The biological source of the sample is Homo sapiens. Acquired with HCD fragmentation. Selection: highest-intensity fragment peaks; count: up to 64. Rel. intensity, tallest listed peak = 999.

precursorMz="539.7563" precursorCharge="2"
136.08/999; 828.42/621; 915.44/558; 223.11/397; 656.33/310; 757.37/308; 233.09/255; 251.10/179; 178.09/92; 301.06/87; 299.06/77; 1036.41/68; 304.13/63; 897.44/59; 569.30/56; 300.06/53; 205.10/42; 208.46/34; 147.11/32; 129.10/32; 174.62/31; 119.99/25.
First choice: YSATSTSSFK (99%)
Monoisotopic mass: 1077.4979 Da
Share of listed intensity explained: 88%
Cleavages seen: 6 of 9
Organism: Homo sapiens
Neutral mass: 1077.498 Da
Order not shown by the fragments: T6-F9
Peaks accounted for: 147.11 -> y1 | 569.30 -> y5 | 656.33 -> y6 | 757.37 -> y7 | 828.42 -> y8 | 915.44 -> y9 | 251.10 -> b2 | 129.10 -> y1-H2O | 897.44 -> y9-H2O | 233.09 -> b2-H2O | 304.13 -> b3-H2O | 223.11 -> a2 | 136.08 -> Y immonium